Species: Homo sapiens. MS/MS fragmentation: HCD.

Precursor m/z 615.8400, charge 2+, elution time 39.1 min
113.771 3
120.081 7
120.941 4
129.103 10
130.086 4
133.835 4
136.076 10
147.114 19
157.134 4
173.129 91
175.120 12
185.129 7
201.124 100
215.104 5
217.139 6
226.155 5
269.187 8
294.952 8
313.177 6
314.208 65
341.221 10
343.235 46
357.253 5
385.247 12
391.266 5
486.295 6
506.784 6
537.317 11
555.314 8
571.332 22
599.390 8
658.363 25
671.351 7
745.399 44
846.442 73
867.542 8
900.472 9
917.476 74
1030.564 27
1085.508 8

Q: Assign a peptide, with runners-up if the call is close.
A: SLLATSSPMPVK (confidence 90%)

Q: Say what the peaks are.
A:
y1-18	129.103
y1-17	130.086
y1	147.114
int LA-28	157.134
a2	173.129
int LA	185.129
b2	201.124
b3	314.208
y3	343.235
a4	357.253
b4	385.247
b5	486.295
y10-18(2+)	506.784
b6-18	555.314
y5	571.332
y6	658.363
y7	745.399
y8	846.442
y9	917.476
y10	1030.564